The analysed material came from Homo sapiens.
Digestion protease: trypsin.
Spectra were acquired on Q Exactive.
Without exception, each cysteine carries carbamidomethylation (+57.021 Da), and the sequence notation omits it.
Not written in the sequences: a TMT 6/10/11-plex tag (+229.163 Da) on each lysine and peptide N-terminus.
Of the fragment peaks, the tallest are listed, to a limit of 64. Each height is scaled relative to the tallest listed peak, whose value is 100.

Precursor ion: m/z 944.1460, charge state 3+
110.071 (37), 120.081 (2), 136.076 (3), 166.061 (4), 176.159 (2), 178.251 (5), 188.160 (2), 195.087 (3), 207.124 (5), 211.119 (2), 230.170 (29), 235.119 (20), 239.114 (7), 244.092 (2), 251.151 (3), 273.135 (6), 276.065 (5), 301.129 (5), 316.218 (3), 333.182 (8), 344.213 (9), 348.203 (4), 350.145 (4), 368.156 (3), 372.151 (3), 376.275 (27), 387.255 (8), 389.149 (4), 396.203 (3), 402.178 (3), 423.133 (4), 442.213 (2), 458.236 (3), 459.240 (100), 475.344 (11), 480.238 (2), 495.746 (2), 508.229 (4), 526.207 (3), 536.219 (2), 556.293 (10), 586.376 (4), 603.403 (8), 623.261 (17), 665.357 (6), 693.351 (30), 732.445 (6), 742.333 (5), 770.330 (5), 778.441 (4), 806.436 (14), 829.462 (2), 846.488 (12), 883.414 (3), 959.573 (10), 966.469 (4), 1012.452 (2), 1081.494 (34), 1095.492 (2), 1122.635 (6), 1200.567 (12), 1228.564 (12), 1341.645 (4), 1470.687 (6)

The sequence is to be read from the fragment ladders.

Precursor neutral mass is 2829.416 Da (m/z 944.1460, charge state 3+).

y ladder as read from the C-terminus, with water plus a proton (19.018) as the base:
y1 376.275: +357.257 = K(+229.16)
y2 475.344: +99.069 = V
y3 603.403: +128.059 = Q
y4 732.445: +129.042 = E
y5 846.488: +114.043 = N
y6 959.573: +113.085 = L/I
y7 1122.635: +163.062 = Y
Last y ion to whole peptide (MH+): 1707.79 = an unresolved gap

b series | from N-terminus | start H+ (1.007):
b1 344.213: +343.206 = N with the terminal +229.16
b2 459.240: +115.027 = D
b3 556.293: +97.053 = P
b4 693.351: +137.058 = H
b5 806.436: +113.085 = L/I
b6 966.469: +160.033 = C(+57.02)
b7 1081.494: +115.025 = D
b8 1228.564: +147.070 = F
b9 1341.645: +113.081 = L/I
b10 1470.687: +129.042 = E

b 1470.687 plus y 1122.635 differs from the neutral mass plus two protons by 238.11 = tentatively H + T, order unknown

These steps get as far as NDPHLCDFLE[gap 238.11]YLNEQVK, leaving the gaps open. I and L are not distinguished.

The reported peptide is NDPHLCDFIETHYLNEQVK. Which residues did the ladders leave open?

- TH: calculated 238.107, observed 238.11
Calculated mass 2829.416 Da; observed 2829.416 Da.

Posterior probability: 0.99
Labelled peaks:
ion	m/z
b2+	459.240
immonium H	110.071
b7+	1081.494
b4+	693.351
whole tag	230.170
y1+	376.275
int PH	235.119
int PHLCD	623.261
b5+	806.436
y5+	846.488
a8+	1200.567
b8+	1228.564
y2+	475.344
b3+	556.293
y6+	959.573
b1+	344.213
y3+	603.403
int TH	239.114
int HY-CO	273.135
b10+	1470.687
a4+	665.357
y7+	1122.635
y4+	732.445
int CD	276.065
int HY	301.129
int PHLCDF	770.330
int PH-CO	207.124
b9+	1341.645
y3-NH3+	586.376
int LCD	389.149
int DPH	350.145
a5+	778.441
int PHL	348.203
int CDF	423.133
b6+	966.469
immonium Y	136.076
int HLCD	526.207
int THY	402.178
a1+	316.218
int ETH	368.156
int NEQ	372.151
int HL	251.151
int TH-CO	211.119
int NE	244.092
y5-NH3+	829.462
immonium F	120.081
b2-NH3+	442.213
int LCDF	536.219